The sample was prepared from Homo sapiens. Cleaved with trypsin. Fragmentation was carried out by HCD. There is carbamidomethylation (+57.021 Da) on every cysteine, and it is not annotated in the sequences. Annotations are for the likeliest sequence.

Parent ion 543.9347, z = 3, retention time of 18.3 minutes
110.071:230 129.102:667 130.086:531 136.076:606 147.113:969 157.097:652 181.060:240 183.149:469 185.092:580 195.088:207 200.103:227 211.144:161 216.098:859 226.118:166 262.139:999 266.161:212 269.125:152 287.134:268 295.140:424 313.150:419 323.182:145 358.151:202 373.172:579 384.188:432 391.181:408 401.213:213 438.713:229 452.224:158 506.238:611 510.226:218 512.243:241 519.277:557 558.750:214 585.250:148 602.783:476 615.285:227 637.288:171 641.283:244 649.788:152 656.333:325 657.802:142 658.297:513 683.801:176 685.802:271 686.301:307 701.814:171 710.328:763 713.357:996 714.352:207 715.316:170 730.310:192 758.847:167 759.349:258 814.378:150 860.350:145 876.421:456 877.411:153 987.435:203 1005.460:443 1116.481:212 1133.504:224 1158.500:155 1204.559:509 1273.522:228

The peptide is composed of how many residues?
Residue count: 14.

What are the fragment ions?
- 147.113: y1 +K
- 262.139: y2 +N[Deamidated]
- 391.181: y3 +E
- 519.277: y4 +K
- 656.333: y5 +H
- 713.357: y6 +G
- 876.421: y7 +Y
- 438.713: y7 2+
- 1005.460: y8 +E
- 1204.559: y10 +AQ
- 602.783: y10 2+
- 710.328: y12 2+ +SQ
- 758.847: y13 2+ +P
- 506.238: y13 3+
- 211.144: b2 +IP
- 129.102: y1-H2O
- 130.086: y1-NH3
- 373.172: y3-H2O
- 558.750: y9-NH3 2+
- 657.802: y11-H2O 2+
- 658.297: y11-NH3 2+
- 701.814: y12-NH3 2+
- 183.149: a2
- 157.097: PS-CO internal
- 185.092: PS internal
- 195.088: GH internal
- 200.103: QA internal
- 216.098: SQ internal
- 266.161: HK internal
- 269.125: SQA-H2O internal
- 287.134: SQA internal
- 295.140: PSQ-H2O internal
- 313.150: PSQ internal
- 323.182: GHK internal
- 358.151: YGH internal
- 384.188: PSQA internal
- 452.224: GHKE internal
- 510.226: HKEN[Deamidated] internal
- 512.243: PSQAQ internal
- 110.071: immonium H
- 136.076: immonium Y
- 759.349: y13 2+ 13C

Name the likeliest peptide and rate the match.
IPSQAQEYGHKEN[Deamidated]K (0.99)